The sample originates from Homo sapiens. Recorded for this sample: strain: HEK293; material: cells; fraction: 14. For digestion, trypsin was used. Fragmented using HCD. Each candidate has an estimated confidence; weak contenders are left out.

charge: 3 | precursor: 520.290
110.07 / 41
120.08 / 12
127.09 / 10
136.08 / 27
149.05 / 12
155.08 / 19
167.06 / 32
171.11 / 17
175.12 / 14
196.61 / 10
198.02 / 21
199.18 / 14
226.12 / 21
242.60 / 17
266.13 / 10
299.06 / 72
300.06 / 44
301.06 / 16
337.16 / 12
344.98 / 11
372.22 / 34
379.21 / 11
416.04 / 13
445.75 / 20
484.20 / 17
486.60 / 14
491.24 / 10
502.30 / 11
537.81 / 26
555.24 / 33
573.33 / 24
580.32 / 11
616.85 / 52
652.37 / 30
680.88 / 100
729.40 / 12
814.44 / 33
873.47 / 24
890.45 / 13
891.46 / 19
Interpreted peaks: 175.12 is y1 +R, 580.32 is y6, 445.75 is y9^2+ +PGR, 502.30 is y10^2+ +L, 537.81 is y11^2+ +A, 573.33 is y12^2+ +A, 616.85 is y13^2+ +S, 652.37 is y14^2+ +A, 680.88 is y15^2+ +G, 729.40 is y16^2+ +P, 486.60 is y16^3+, 873.47 is y9-17, 171.11 is a2, 226.12 is internal PGA
Call: TPGASAALPGRPGGPPR
Assignment confidence: high, 99%
Modified residues: none; Formula: C67H111N23O20; Source protein: Codanin-1 (CDAN1, Q8IWY9); Taxon: Homo sapiens; Order not shown by the fragments: P9-R11, P12-P16